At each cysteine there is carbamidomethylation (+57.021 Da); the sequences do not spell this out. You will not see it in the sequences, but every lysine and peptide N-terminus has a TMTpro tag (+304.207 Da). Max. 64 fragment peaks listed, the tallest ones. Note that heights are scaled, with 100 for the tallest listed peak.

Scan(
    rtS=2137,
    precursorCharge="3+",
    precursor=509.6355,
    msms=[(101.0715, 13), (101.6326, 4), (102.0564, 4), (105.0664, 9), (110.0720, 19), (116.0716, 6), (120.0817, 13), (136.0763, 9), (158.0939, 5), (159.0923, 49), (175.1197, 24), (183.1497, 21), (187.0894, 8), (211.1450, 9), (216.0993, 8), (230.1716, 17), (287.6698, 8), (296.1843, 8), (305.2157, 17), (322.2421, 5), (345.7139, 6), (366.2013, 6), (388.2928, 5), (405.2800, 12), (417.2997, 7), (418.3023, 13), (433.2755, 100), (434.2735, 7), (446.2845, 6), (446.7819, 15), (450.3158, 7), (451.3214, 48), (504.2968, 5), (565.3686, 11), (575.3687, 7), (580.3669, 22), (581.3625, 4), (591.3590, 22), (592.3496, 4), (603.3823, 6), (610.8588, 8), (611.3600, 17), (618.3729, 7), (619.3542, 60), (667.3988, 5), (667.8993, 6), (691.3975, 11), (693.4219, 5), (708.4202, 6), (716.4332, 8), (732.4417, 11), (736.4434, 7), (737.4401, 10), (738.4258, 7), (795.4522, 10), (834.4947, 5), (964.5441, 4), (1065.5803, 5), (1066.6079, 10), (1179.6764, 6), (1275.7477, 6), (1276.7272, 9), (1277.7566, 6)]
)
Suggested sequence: QWLSQEK
Confidence: very strong
Other contenders: none in contention
PTMs: only the fixed ones
Theoretical neutral mass: 1525.8750 Da
Mass error: +6.3 ppm
Share of listed intensity explained: 50%
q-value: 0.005
Species: Mus musculus
Peak annotations: 433.2755 b1 | 619.3542 b2 | 159.0923 immonium W | 451.3214 y1 | 580.3669 y2 | 591.3590 a2 | 305.2157 whole tag | 101.0715 immonium Q | 405.2800 a1 | 732.4417 b3 | 691.3975 y3-NH3 | 795.4522 y4 | 216.0993 internal SQ | 345.7139 y3-H2O 2+ | 708.4202 y3 | 102.0564 immonium E

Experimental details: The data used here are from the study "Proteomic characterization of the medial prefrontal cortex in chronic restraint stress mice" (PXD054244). organism=Mus musculus. Sample details: material: medial prefrontal cortex. Proteins were digested with trypsin. Source instrument: Orbitrap Fusion Lumos.